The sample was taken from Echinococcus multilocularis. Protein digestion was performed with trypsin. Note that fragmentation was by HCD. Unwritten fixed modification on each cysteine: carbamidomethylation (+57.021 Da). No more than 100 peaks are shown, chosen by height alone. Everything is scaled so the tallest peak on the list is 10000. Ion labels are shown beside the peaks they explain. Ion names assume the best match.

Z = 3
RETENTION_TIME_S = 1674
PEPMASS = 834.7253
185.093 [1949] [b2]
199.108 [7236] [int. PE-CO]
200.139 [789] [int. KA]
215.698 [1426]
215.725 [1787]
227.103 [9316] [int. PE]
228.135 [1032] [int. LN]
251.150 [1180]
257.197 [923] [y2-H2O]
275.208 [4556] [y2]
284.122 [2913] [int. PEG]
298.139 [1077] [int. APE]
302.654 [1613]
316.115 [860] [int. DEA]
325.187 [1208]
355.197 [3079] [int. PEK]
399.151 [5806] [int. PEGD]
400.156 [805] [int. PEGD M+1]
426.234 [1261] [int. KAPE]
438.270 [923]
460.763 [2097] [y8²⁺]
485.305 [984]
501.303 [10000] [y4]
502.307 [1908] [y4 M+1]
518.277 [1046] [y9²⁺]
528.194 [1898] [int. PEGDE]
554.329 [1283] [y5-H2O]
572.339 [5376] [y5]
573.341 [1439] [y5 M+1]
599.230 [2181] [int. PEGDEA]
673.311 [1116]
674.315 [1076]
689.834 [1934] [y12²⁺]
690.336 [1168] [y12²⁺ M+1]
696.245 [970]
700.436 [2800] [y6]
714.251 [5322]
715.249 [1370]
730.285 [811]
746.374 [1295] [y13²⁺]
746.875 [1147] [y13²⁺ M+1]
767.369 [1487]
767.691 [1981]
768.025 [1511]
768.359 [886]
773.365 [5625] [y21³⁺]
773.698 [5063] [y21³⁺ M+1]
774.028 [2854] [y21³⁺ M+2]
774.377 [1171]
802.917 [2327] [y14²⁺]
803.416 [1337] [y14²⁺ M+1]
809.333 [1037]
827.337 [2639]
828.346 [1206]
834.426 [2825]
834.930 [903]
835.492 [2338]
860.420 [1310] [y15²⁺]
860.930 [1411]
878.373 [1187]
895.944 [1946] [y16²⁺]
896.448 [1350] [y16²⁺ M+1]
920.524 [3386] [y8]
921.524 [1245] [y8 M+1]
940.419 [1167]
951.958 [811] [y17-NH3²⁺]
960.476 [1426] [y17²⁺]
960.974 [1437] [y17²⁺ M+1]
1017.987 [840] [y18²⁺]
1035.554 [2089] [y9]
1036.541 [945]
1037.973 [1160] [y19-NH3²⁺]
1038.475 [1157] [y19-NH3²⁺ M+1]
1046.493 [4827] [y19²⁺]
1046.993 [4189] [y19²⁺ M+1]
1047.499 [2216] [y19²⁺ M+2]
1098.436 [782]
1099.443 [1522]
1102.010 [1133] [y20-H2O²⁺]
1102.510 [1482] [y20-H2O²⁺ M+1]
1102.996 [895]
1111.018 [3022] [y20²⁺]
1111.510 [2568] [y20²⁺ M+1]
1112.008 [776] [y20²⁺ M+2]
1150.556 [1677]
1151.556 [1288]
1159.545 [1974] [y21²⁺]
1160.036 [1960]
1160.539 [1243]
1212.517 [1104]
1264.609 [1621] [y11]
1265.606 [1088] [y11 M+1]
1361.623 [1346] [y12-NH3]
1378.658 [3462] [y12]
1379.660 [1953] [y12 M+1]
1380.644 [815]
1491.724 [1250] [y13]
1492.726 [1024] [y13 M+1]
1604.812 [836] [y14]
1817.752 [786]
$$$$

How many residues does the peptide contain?
Length: 23 residues.

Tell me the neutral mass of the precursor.
Evaluating 3 × (m/z − 1.00728) gives 2501.154 Da.

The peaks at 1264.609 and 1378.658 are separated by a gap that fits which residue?
Here the gap is 114.049, a match for asparagine (N) with its residue mass of 114.043.

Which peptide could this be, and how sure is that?
[Acetyl]-AAPEGDEADLLNNDDGYKAPEKK
Match confidence: 99%
Not ruled out: none close